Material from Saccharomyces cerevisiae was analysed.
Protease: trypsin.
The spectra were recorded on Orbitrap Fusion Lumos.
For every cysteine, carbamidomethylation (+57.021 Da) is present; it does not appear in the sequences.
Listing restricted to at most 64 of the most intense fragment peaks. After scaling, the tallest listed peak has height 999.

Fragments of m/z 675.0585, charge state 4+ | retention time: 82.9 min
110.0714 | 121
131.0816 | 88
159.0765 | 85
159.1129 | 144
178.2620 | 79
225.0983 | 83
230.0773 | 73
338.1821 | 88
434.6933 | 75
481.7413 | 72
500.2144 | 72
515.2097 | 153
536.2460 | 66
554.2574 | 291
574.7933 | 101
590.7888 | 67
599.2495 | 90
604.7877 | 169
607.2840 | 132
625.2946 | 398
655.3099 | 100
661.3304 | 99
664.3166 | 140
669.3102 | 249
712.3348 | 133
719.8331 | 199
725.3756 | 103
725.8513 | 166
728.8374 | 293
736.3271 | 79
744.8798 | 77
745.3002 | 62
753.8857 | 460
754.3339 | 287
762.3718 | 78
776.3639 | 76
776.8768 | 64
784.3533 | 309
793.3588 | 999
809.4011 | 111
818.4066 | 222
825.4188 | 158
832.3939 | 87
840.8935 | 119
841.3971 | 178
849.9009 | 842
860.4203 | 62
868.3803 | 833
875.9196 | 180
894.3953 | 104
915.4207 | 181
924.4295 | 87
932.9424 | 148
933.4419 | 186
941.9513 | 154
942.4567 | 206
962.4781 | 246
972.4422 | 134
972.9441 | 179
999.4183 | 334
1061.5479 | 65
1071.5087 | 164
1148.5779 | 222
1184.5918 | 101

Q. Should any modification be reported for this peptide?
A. Modifications to report: none.

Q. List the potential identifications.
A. HSISEAENMLEELRGQQTEHETE (prob. 0.99)

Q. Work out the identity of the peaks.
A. 110.0714 = imm H, 225.0983 = b2, 338.1821 = b3, 434.6933 = b8^2, 500.2144 = b9^2, 515.2097 = y4, 536.2460 = b5-H2O, 554.2574 = b5, 607.2840 = b6-H2O, 625.2946 = b6, 655.3099 = y11-H2O^2, 664.3166 = y11^2, 719.8331 = y12-H2O^2, 728.8374 = y12^2, 736.3271 = b7-H2O, 745.3002 = y6, 754.3339 = b7, 784.3533 = y13-H2O^2, 793.3588 = y13^2, 840.8935 = y14-H2O^2, 841.3971 = y14-H2O^2 M+1, 849.9009 = y14^2, 868.3803 = b8, 915.4207 = y15^2, 972.4422 = y16^2, 972.9441 = y16^2 M+1, 999.4183 = b9